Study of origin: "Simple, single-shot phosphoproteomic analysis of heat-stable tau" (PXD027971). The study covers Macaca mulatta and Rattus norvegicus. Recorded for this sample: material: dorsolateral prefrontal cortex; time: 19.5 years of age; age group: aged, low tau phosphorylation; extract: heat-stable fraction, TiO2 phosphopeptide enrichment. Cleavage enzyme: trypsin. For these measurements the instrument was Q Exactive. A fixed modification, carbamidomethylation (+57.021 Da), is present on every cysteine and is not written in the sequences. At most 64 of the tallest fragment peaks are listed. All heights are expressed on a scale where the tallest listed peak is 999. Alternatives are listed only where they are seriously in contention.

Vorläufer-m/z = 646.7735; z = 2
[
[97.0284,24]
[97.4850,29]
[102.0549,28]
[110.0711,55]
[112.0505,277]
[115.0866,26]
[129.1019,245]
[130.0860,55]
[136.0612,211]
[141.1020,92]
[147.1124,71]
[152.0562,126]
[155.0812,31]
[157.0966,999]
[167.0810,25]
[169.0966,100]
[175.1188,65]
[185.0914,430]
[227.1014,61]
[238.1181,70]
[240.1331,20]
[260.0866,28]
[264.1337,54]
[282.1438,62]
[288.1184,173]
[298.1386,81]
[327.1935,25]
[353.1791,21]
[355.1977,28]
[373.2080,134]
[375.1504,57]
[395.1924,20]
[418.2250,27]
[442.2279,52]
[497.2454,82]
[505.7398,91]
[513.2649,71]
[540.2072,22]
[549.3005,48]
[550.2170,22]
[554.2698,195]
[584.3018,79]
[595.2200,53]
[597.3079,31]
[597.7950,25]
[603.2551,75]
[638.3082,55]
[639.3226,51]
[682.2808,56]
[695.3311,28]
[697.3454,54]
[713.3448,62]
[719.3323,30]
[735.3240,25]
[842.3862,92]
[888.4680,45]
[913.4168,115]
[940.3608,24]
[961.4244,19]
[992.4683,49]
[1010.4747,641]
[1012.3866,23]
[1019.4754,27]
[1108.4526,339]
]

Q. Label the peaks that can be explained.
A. E immonium 102.0549; y1-H2O 129.1019; y1-NH3 130.0860; int(PA-CO) 141.1020; y1 147.1124; a2 157.0966; b2-H2O 167.0810; int(PA) 169.0966; b2 185.0914; int(PE) 227.1014; b3-H2O 264.1337; b3 282.1438; int(PAE) 298.1386; b4 353.1791; y3-H2O 355.1977; y3 373.2080; int(PPAE) 395.1924; y4-H3PO4 442.2279; y10-H3PO4²⁺ 505.7398; y5-H3PO4 513.2649; y4 540.2072; y11-H3PO4²⁺ 554.2698; y6-H3PO4 584.3018; y11²⁺ 603.2551; y6 682.2808; y7-H3PO4 713.3448; b8-H2O 735.3240; y8-H3PO4 842.3862; y9-H3PO4 913.4168; y8 940.3608; y10-H3PO4 1010.4747; y10 1108.4526

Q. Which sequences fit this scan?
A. SPPAEEAAS[+79.9663]PEK
Confidence in the match: high